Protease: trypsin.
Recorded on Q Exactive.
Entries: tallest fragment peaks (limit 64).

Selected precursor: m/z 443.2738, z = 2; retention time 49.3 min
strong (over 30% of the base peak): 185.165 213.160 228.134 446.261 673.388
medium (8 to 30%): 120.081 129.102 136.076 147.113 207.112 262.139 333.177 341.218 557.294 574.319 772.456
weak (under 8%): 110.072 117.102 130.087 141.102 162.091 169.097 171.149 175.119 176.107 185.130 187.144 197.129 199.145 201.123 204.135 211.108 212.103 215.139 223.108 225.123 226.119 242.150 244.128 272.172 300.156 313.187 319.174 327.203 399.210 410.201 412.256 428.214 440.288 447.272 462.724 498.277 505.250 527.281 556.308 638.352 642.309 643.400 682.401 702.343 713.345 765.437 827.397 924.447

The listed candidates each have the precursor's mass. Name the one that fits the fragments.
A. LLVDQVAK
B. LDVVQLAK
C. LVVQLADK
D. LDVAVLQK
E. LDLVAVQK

C fits best.

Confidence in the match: 99%
Assignments:
* 129.102 = y1-H2O
* 130.087 = y1-NH3
* 147.113 = y1
* 171.149 = int(VV-CO)
* 185.130 = int(LA)
* 185.165 = a2
* 199.145 = int(VV)
* 213.160 = b2
* 228.134 = int(VQ)
* 242.150 = int(QL)
* 244.128 = y2-H2O
* 262.139 = y2
* 300.156 = int(LAD)
* 313.187 = int(QLA)
* 327.203 = int(VVQ)
* 333.177 = y3
* 341.218 = int(VQL)
* 412.256 = int(VQLA)
* 428.214 = int(QLAD)
* 440.288 = b4
* 446.261 = y4
* 556.308 = y5-H2O
* 557.294 = y5-NH3
* 574.319 = y5
* 673.388 = y6
* 772.456 = y7
Probably co-isolated: SFPAPNAHWSGR (3+), giving y1 175.119, y3 319.174, y4 505.250, y5 642.309, y6 713.345, y8 924.447